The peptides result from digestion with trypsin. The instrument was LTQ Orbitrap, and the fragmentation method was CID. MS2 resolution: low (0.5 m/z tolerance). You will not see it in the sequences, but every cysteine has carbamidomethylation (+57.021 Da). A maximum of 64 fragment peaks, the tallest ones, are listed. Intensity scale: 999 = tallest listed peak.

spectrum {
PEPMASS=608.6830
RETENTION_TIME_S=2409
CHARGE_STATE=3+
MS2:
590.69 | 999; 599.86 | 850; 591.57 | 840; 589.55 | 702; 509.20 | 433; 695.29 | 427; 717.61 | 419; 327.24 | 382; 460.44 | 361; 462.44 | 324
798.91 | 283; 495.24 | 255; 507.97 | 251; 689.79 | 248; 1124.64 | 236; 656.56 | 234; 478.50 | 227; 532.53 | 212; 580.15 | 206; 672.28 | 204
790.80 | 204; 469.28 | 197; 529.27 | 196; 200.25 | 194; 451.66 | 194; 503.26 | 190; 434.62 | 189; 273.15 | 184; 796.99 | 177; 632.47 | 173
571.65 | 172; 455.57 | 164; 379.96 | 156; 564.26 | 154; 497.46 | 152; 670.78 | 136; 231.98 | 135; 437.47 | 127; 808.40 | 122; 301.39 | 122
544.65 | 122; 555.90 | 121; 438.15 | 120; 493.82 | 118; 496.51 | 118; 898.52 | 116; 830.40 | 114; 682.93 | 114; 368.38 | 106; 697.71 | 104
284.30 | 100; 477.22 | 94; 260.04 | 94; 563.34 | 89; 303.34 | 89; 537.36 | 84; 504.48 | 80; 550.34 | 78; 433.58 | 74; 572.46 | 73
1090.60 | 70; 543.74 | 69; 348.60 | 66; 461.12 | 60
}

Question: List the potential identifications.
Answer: RSPQLILDAIKEVEGR, probability 99%

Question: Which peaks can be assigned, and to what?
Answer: 460.44 y4; 589.55 y5; 717.61 y6; 451.66 y8^2; 509.20 y9^2; 469.28 b4; 348.60 b6^2; 462.44 b8^2; 682.93 b12^2; 796.99 b14^2

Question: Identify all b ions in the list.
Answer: b4, b6, b8, b12 and b14.

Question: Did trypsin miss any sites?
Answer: Missed cleavages: 2; C-terminal to R1 and K11.

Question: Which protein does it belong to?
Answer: Aminotransferase class I/II-fold pyridoxal phosphate-dependent enzyme (LNN31_13345, A0ABY6HB71, Acetobacterium wieringae), residues 403 to 418 (not unique: other genes encoding it, 2).

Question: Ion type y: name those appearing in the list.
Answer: y4, y5, y6, y8 and y9.